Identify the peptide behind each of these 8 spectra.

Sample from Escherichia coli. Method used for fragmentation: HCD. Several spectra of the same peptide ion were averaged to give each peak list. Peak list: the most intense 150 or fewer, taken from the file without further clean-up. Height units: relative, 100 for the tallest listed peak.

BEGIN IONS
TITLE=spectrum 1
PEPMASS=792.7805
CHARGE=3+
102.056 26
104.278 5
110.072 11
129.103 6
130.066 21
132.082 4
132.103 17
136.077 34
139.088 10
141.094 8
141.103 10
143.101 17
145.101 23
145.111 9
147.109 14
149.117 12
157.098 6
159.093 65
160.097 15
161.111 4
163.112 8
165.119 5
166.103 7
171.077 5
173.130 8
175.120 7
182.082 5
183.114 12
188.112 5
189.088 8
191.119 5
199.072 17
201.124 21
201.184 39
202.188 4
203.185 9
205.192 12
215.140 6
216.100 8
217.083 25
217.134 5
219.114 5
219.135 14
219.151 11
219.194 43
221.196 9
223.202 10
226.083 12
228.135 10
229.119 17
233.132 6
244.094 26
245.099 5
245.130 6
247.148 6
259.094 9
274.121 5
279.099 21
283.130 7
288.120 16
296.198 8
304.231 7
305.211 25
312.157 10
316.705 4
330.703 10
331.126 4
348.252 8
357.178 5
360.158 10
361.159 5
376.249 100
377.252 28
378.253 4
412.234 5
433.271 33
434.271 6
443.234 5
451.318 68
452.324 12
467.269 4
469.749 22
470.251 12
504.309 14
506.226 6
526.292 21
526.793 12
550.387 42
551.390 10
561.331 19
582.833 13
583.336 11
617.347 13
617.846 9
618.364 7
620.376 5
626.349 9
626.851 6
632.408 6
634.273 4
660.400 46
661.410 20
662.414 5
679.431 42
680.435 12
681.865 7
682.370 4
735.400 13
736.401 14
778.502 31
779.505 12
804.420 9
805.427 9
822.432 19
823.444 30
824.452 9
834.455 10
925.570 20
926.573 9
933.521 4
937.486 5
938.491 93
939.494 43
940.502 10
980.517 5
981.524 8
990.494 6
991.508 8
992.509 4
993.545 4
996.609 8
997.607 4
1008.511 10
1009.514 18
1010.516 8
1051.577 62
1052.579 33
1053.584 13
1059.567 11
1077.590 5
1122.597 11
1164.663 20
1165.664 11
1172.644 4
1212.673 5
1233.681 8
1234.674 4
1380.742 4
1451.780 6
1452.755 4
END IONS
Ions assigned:
* 451.318 = y1+ +K(+304.21)
* 550.387 = y2+ +V
* 679.431 = y3+ +E
* 778.502 = y4+ +V
* 925.570 = y5+ +F
* 996.609 = y6+ +A
* 1212.673 = y8+ +SE
* 433.271 = b1+ +(+304.21)-Q
* 504.309 = b2+ +A
* 561.331 = b3+ +G
* 660.400 = b4+ +V
* 938.491 = b6+ +YD
* 1051.577 = b7+ +L
* 1164.663 = b8+ +L
* 1380.742 = b10+ +SE
* 1451.780 = b11+ +A
* 1233.681 = b9-H2O+
* 632.408 = a4+
* 228.135 = AGV internal
* 288.120 = SEA internal
* 102.056 = imm E
* 136.077 = imm Y
* 305.211 = tag ion
* 434.271 = b1+ iso1
* 452.324 = y1+ iso1
* 551.390 = y2+ iso1
* 661.410 = b4+ iso1
* 662.414 = b4+ iso2
* 680.435 = y3+ iso1
* 779.505 = y4+ iso1
* 926.573 = y5+ iso1
* 939.494 = b6+ iso1
* 940.502 = b6+ iso2
* 997.607 = y6+ iso1
* 1052.579 = b7+ iso1
* 1053.584 = b7+ iso2
* 1165.664 = b8+ iso1
* 1234.674 = b9-H2O+ iso1
Suggested sequence: (+304.21)-QAGVYDLLSEAFVEVK(+304.21)
Chance of being right: 0.99
PTMs: an iTRAQ 8-plex tag on the N-terminus and an iTRAQ 8-plex tag on K16; Calculated mass: 2375.3198 Da; Bonds covered: 13 of 15; Protein's organism: Escherichia coli

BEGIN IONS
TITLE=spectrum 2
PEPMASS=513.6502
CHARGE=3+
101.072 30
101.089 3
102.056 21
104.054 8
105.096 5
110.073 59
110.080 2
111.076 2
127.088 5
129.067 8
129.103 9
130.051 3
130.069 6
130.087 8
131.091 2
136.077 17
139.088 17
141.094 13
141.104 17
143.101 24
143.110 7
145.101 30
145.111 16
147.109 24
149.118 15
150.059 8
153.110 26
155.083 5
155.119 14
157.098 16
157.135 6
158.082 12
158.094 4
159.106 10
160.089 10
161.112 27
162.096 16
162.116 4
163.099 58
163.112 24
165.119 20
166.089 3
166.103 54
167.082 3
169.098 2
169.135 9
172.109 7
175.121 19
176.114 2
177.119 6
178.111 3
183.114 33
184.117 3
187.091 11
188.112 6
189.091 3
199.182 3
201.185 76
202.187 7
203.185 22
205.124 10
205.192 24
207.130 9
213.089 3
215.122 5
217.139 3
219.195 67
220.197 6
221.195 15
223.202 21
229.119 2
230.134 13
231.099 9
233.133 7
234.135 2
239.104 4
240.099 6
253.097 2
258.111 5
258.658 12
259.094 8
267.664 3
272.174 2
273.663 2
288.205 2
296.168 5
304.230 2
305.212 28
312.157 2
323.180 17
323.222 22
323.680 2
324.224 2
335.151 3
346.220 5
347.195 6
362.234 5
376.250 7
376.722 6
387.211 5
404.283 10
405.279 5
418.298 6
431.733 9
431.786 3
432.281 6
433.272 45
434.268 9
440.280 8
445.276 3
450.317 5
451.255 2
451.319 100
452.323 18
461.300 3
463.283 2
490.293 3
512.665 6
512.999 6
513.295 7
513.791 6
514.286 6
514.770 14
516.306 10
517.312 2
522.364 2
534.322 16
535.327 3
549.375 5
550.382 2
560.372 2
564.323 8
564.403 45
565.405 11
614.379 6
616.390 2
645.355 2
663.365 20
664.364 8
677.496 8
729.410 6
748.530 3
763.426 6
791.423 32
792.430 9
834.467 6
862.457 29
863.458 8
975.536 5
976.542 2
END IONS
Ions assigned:
* 451.319 = y1+ +K(+304.21)
* 564.403 = y2+ +L
* 677.496 = y3+ +L
* 748.530 = y4+ +A
* 433.272 = b1+ +(+304.21)-Q
* 534.322 = b2+ +T
* 663.365 = b3+ +E
* 791.423 = b4+ +Q
* 862.457 = b5+ +A
* 975.536 = b6+ +L
* 516.306 = b2-H2O+
* 645.355 = b3-H2O+
* 405.279 = a1+
* 763.426 = a4+
* 834.467 = a5+
* 101.072 = imm Q
* 102.056 = imm E
* 305.212 = tag ion
* 434.268 = b1+ iso1
* 452.323 = y1+ iso1
* 517.312 = b2-H2O+ iso1
* 535.327 = b2+ iso1
* 565.405 = y2+ iso1
* 664.364 = b3+ iso1
* 792.430 = b4+ iso1
* 863.458 = b5+ iso1
* 976.542 = b6+ iso1
Suggested sequence: (+304.21)-QTEQALLK(+304.21)
Chance of being right: 0.99
PTMs: an iTRAQ 8-plex tag on the N-terminus and an iTRAQ 8-plex tag on K8; Calculated mass: 1537.9289 Da; Bonds covered: 7 of 7; Protein's organism: Escherichia coli

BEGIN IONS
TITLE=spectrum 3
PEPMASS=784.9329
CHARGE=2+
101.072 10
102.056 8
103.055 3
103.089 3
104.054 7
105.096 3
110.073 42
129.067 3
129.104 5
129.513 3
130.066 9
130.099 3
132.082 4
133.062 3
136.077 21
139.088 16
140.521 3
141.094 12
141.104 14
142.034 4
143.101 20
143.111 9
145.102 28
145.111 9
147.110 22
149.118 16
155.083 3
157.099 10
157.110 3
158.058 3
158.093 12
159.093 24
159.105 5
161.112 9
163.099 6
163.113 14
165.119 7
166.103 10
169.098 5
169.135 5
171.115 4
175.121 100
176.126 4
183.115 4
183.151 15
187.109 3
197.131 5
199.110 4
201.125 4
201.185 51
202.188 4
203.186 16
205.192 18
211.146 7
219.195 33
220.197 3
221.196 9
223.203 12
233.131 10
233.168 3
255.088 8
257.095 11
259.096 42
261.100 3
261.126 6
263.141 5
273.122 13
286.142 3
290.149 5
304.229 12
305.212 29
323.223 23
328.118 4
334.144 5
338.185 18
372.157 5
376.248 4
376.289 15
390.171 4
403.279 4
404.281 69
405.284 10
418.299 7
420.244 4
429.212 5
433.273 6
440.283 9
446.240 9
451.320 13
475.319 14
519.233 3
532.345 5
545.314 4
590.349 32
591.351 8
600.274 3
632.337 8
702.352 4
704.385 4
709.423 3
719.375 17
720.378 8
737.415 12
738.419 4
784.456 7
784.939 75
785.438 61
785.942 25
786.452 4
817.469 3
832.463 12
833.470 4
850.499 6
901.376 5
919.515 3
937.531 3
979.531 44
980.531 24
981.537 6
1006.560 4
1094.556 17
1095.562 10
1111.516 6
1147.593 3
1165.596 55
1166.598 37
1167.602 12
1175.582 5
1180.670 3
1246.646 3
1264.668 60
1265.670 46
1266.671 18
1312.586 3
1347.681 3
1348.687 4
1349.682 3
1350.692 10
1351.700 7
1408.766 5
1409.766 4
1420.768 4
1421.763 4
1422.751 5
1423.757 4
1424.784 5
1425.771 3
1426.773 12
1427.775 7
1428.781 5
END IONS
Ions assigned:
* 175.121 = y1+ +R
* 290.149 = y2+ +D
* 446.240 = y4+ +GV
* 545.314 = y5+ +V
* 632.337 = y6+ +S
* 719.375 = y7+ +S
* 832.463 = y8+ +L
* 979.531 = y9+ +F
* 1094.556 = y10+ +D
* 1165.596 = y11+ +A
* 404.281 = b1+ +(+304.21)-V
* 475.319 = b2+ +A
* 590.349 = b3+ +D
* 737.415 = b4+ +F
* 850.499 = b5+ +L
* 937.531 = b6+ +S
* 1180.670 = b9+ +SVG
* 157.110 = y1-H2O+
* 158.093 = y1-NH3+
* 273.122 = y2-NH3+
* 429.212 = y4-NH3+
* 702.352 = y7-NH3+
* 1147.593 = y11-H2O+
* 919.515 = b6-H2O+
* 1006.560 = b7-H2O+
* 376.289 = a1+
* 709.423 = a4+
* 784.939 = parent++
* 334.144 = ADF internal
* 305.212 = tag ion
* 176.126 = y1+ iso1
* 405.284 = b1+ iso1
* 591.351 = b3+ iso1
* 720.378 = y7+ iso1
* 738.419 = b4+ iso1
* 785.438 = parent++ iso1
* 785.942 = parent++ iso2
* 786.452 = parent++ iso3
* 833.470 = y8+ iso1
* 980.531 = y9+ iso1
* 981.537 = y9+ iso2
* 1095.562 = y10+ iso1
* 1166.598 = y11+ iso1
* 1167.602 = y11+ iso2
Suggested sequence: (+304.21)-VADFLSSVGVDR
Chance of being right: 0.99
PTMs: an iTRAQ 8-plex tag on the N-terminus; Calculated mass: 1567.8513 Da; Bonds covered: 11 of 11; Protein's organism: Escherichia coli

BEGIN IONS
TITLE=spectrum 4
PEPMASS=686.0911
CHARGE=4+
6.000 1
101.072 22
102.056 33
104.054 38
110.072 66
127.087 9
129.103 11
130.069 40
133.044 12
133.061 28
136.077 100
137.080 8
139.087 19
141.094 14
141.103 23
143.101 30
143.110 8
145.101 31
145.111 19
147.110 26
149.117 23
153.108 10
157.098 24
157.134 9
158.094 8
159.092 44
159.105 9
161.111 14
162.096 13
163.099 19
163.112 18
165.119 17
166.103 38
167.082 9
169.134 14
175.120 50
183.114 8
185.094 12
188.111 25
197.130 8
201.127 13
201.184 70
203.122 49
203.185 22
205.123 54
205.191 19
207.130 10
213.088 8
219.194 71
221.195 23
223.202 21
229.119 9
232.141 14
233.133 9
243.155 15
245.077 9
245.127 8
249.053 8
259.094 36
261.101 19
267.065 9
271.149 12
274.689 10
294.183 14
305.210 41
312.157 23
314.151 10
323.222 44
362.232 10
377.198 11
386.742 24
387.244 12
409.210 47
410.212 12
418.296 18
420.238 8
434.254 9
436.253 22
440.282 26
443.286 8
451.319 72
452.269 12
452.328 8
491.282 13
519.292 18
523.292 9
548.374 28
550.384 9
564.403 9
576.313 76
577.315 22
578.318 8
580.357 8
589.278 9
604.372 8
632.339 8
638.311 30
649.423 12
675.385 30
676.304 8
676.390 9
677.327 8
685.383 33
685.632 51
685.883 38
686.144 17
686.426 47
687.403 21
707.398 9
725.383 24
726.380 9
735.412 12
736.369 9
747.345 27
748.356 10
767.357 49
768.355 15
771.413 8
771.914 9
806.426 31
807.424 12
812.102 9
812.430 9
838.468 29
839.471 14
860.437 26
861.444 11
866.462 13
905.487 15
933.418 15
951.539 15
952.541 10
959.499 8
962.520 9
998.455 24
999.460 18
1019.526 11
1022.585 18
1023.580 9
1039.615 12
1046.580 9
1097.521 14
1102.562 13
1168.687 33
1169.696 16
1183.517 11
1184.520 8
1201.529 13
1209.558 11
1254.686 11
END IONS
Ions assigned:
* 175.120 = y1+ +R
* 519.292 = y5+
* 576.313 = y6+ +G
* 675.385 = y7+ +V
* 806.426 = y8+ +M
* 905.487 = y9+ +V
* 962.520 = y10+ +G
* 1019.526 = y11+ +G
* 436.253 = b1+ +(+304.21)-M
* 523.292 = b2+ +S
* 638.311 = b3+ +D
* 767.357 = b4+ +E
* 1201.529 = b8+
* 158.094 = y1-NH3+
* 245.127 = y2-NH3+
* 933.418 = b6-H2O+
* 1183.517 = b8-H2O+
* 294.183 = PPV internal
* 312.157 = PVD internal
* 409.210 = PPVD internal
* 102.056 = imm E
* 104.054 = imm M
* 136.077 = imm Y
* 305.210 = tag ion
* 137.080 = imm Y iso1
* 410.212 = PPVD internal iso1
* 577.315 = y6+ iso1
* 578.318 = y6+ iso2
* 676.390 = y7+ iso1
* 768.355 = b4+ iso1
* 807.424 = y8+ iso1
* 1184.520 = b8-H2O+ iso1
Suggested sequence: (+304.21)-MSDEPSYSPPVDIGGVMVGGTVSR
Chance of being right: 0.99
PTMs: an iTRAQ 8-plex tag on the N-terminus; Calculated mass: 2740.3355 Da; Bonds covered: 13 of 23; Protein's organism: Escherichia coli

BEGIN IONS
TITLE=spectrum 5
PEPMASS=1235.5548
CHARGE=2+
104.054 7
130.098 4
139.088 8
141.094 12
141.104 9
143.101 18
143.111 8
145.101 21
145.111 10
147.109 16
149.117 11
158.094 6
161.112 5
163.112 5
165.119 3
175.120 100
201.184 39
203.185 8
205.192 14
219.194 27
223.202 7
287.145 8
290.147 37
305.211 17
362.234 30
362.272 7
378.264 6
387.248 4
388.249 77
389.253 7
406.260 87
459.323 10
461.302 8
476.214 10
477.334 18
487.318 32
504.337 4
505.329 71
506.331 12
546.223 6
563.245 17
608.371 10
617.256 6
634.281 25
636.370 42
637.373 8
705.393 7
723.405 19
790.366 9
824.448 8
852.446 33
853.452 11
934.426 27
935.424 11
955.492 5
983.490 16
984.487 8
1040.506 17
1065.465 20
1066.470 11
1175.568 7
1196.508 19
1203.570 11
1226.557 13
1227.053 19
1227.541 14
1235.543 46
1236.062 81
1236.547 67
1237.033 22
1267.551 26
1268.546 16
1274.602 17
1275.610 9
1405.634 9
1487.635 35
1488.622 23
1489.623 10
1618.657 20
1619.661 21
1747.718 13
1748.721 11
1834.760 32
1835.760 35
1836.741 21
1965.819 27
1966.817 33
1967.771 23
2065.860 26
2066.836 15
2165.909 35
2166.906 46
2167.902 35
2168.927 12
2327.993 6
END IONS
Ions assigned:
* 175.120 = y1+ +R
* 290.147 = y2+ +D
* 476.214 = y4+ +GE
* 563.245 = y5+ +S
* 634.281 = y6+ +A
* 790.366 = y8+ +GV
* 934.426 = y10+ +GS
* 1065.465 = y11+ +M
* 1196.508 = y12+ +M
* 1267.551 = y13+ +A
* 1487.635 = y15+ +GY
* 1618.657 = y16+ +M
* 1747.718 = y17+ +E
* 1834.760 = y18+ +S
* 1965.819 = y19+ +M
* 406.260 = b1+ +(+304.21)-T
* 505.329 = b2+ +V
* 636.370 = b3+ +M
* 723.405 = b4+ +S
* 852.446 = b5+ +E
* 983.490 = b6+ +M
* 1040.506 = b7+ +G
* 1203.570 = b8+ +Y
* 1274.602 = b9+ +A
* 1405.634 = b10+ +M
* 158.094 = y1-NH3+
* 546.223 = y5-NH3+
* 617.256 = y6-NH3+
* 487.318 = b2-H2O+
* 705.393 = b4-H2O+
* 378.264 = a1+
* 477.334 = a2+
* 608.371 = a3+
* 824.448 = a5+
* 955.492 = a6+
* 1175.568 = a8+
* 1226.557 = parent-H2O++
* 1235.543 = parent++
* 104.054 = imm M
* 305.211 = tag ion
* 506.331 = b2+ iso1
* 637.373 = b3+ iso1
* 853.452 = b5+ iso1
* 935.424 = y10+ iso1
* 984.487 = b6+ iso1
* 1066.470 = y11+ iso1
* 1227.053 = parent-H2O++ iso1
* 1227.541 = parent-H2O++ iso2
* 1236.062 = parent++ iso1
* 1236.547 = parent++ iso2
* 1237.033 = parent++ iso3
* 1268.546 = y13+ iso1
* 1275.610 = b9+ iso1
* 1488.622 = y15+ iso1
* 1489.623 = y15+ iso2
* 1619.661 = y16+ iso1
* 1748.721 = y17+ iso1
* 1835.760 = y18+ iso1
* 1836.741 = y18+ iso2
* 1966.817 = y19+ iso1
Suggested sequence: (+304.21)-TVMSEMGYAMMGSGVASGEDR
Chance of being right: 0.99
PTMs: an iTRAQ 8-plex tag on the N-terminus; Calculated mass: 2469.0951 Da; Bonds covered: 17 of 20; Protein's organism: Escherichia coli

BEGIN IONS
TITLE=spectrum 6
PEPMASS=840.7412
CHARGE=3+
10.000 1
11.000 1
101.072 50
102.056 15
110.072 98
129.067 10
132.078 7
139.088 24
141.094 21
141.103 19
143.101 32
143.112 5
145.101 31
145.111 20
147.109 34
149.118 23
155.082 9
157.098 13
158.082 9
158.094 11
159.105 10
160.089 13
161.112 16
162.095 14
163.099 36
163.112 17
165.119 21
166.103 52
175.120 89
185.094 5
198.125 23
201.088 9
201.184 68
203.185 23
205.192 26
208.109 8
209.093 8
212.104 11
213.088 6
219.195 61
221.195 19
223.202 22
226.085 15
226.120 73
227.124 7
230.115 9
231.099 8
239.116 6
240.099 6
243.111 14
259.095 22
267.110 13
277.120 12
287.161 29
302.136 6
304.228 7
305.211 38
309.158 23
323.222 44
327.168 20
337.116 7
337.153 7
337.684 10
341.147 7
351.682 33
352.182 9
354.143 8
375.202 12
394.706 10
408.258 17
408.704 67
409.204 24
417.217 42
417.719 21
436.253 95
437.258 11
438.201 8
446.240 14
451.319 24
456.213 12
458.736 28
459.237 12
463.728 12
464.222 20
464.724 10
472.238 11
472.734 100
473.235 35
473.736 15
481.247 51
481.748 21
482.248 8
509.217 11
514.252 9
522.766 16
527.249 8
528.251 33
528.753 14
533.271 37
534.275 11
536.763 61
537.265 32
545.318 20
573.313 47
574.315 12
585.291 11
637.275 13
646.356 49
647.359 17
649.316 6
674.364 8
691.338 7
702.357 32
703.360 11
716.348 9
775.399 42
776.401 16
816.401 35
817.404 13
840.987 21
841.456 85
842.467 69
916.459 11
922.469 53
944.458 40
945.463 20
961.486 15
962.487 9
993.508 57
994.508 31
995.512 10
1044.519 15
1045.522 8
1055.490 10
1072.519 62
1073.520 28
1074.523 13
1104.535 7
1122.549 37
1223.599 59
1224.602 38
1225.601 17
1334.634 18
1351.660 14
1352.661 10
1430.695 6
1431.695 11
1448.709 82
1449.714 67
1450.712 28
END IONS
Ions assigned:
* 175.120 = y1+ +R
* 375.202 = y3+ +AE
* 446.240 = y4+ +A
* 533.271 = y5+ +S
* 646.356 = y6+ +L
* 775.399 = y7+ +E
* 922.469 = y8+ +F
* 993.508 = y9+ +A
* 1122.549 = y10+ +E
* 1223.599 = y11+ +T
* 1351.660 = y12+ +Q
* 1448.709 = y13+ +P
* 436.253 = b1+ +(+304.21)-M
* 573.313 = b2+ +H
* 287.161 = b2++
* 702.357 = b3+ +E
* 351.682 = b3++
* 816.401 = b4+ +N
* 408.704 = b4++
* 944.458 = b5+ +Q
* 472.734 = b5++
* 1072.519 = b6+ +Q
* 536.763 = b6++
* 585.291 = b7++ +P
* 649.316 = b8++ +Q
* 158.094 = y1-NH3+
* 1104.535 = y10-H2O+
* 1334.634 = y12-NH3+
* 1430.695 = y13-H2O+
* 1431.695 = y13-NH3+
* 716.348 = y13-NH3++
* 463.728 = b5-H2O++
* 464.222 = b5-NH3++
* 1055.490 = b6-NH3+
* 528.251 = b6-NH3++
* 691.338 = b9-NH3++
* 408.258 = a1+
* 545.318 = a2+
* 674.364 = a3+
* 916.459 = a5+
* 1044.519 = a6+
* 198.125 = QP-CO internal
* 201.088 = EA internal
* 212.104 = QT-H2O internal
* 213.088 = TE-H2O internal
* 226.120 = QP internal
* 230.115 = QT internal
* 231.099 = TE internal
* 239.116 = HE-CO internal
* 243.111 = NQ internal
* 267.110 = HE internal
* 277.120 = FE internal
* 302.136 = TEA internal
* 309.158 = PQT-H2O internal
* 327.168 = PQT internal
* 456.213 = PQTE internal
* 509.217 = HENQ internal
* 527.249 = PQTEA internal
* 101.072 = imm Q
* 102.056 = imm E
* 110.072 = imm H
* 305.211 = tag ion
* 227.124 = QP internal iso1
* 352.182 = b3++ iso1
* 409.204 = b4++ iso1
* 437.258 = b1+ iso1
* 464.724 = b5-NH3++ iso1
* 473.235 = b5++ iso1
* 473.736 = b5++ iso2
* 528.753 = b6-NH3++ iso1
* 534.275 = y5+ iso1
* 537.265 = b6++ iso1
* 574.315 = b2+ iso1
* 647.359 = y6+ iso1
* 703.360 = b3+ iso1
* 776.401 = y7+ iso1
* 817.404 = b4+ iso1
* 945.463 = b5+ iso1
* 994.508 = y9+ iso1
* 995.512 = y9+ iso2
* 1045.522 = a6+ iso1
* 1073.520 = b6+ iso1
* 1074.523 = b6+ iso2
* 1224.602 = y11+ iso1
* 1225.601 = y11+ iso2
* 1352.661 = y12+ iso1
* 1449.714 = y13+ iso1
* 1450.712 = y13+ iso2
Suggested sequence: (+304.21)-MHENQQPQTEAFELSAAER
Chance of being right: 0.99
PTMs: an iTRAQ 8-plex tag on the N-terminus; Calculated mass: 2519.2018 Da; Bonds covered: 17 of 18; Protein's organism: Escherichia coli

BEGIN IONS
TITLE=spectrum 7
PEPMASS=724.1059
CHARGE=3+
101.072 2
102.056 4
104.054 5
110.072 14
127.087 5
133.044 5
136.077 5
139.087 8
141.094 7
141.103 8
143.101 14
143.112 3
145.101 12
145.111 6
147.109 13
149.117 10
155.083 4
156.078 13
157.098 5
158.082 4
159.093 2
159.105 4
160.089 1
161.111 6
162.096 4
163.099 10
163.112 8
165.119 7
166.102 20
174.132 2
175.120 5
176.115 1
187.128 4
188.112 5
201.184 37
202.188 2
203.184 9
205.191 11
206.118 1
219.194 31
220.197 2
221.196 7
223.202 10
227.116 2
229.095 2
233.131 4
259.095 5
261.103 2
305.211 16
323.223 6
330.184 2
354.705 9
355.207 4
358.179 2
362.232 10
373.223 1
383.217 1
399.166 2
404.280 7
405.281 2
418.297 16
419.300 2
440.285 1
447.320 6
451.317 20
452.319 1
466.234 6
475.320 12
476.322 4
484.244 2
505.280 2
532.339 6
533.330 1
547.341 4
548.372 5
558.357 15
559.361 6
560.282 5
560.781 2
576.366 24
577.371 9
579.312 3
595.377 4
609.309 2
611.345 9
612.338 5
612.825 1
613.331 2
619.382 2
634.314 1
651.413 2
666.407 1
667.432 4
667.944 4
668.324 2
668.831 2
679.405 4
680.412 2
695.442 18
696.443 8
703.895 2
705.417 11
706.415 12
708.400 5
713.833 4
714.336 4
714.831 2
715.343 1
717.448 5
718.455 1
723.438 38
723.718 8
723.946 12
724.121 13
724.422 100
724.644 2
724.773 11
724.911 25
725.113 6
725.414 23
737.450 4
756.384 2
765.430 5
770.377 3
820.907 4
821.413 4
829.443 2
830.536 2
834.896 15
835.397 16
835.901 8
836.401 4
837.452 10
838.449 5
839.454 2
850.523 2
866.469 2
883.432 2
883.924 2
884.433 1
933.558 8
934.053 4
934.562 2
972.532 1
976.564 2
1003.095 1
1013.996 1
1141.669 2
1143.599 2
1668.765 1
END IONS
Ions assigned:
* 451.317 = y1+ +K(+304.21)
* 611.345 = y2+ +C(+57.02)
* 837.452 = y4+ +PE
* 418.297 = b1+ +(+304.21)-L
* 547.341 = b2+ +E
* 717.448 = b4+ +AV
* 830.536 = b5+ +L
* 667.432 = b7++ +AK(+304.21)
* 102.056 = imm E
* 133.044 = imm C(cam)
* 305.211 = tag ion
* 419.300 = b1+ iso1
* 452.319 = y1+ iso1
* 667.944 = b7++ iso1
* 718.455 = b4+ iso1
* 838.449 = y4+ iso1
* 839.454 = y4+ iso2
Suggested sequence: (+304.21)-LEAVLAK(+304.21)PEC(+57.02)K(+304.21)
Chance of being right: 0.90
PTMs: an iTRAQ 8-plex tag on the N-terminus, an iTRAQ 8-plex tag on K7, carbamidomethylation on C10 and an iTRAQ 8-plex tag on K11; Calculated mass: 2169.2959 Da; Bonds covered: 7 of 10; Protein's organism: Escherichia coli

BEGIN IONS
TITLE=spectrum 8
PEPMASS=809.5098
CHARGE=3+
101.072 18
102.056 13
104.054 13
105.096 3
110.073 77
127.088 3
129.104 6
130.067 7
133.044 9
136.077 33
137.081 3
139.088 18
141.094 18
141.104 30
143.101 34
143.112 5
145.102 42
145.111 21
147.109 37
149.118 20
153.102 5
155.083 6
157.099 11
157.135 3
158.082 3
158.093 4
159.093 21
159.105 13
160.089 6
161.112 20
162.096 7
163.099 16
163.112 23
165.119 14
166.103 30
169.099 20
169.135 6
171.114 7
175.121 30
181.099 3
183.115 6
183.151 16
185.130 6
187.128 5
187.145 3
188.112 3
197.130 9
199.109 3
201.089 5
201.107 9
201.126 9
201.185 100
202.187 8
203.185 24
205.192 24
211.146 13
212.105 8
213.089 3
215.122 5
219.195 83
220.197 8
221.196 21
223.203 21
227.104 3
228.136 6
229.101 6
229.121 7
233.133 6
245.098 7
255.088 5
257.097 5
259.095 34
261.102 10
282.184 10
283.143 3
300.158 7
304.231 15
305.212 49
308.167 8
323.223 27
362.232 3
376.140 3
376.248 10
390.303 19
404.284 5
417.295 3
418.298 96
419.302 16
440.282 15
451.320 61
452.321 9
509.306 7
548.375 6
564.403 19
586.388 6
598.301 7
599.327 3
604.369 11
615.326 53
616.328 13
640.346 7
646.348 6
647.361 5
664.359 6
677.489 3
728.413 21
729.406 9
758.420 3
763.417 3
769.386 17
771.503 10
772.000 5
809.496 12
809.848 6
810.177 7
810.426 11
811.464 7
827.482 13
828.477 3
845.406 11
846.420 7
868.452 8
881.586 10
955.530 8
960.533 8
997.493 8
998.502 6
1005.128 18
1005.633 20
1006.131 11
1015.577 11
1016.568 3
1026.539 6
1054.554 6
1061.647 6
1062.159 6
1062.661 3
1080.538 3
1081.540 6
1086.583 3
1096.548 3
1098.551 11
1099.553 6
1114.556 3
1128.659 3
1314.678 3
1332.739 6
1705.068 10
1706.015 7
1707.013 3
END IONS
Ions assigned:
* 451.320 = y1+ +K(+304.21)
* 564.403 = y2+ +L
* 677.489 = y3+ +I
* 881.586 = y5+ +GF
* 771.503 = y8++ +K(+304.21)DI
* 1005.128 = y13++
* 418.298 = b1+ +(+304.21)-L
* 586.388 = b3+ +PA
* 390.303 = a1+
* 305.212 = tag ion
* 419.302 = b1+ iso1
* 452.321 = y1+ iso1
* 772.000 = y8++ iso1
* 1005.633 = y13++ iso1
* 1006.131 = y13++ iso2
Suggested sequence: (+304.21)-LPAIADK(+304.21)DIGFILK(+304.21)
Chance of being right: 0.90
PTMs: an iTRAQ 8-plex tag on the N-terminus, an iTRAQ 8-plex tag on K7 and an iTRAQ 8-plex tag on K14; Calculated mass: 2425.5076 Da; Bonds covered: 7 of 13; Protein's organism: Escherichia coli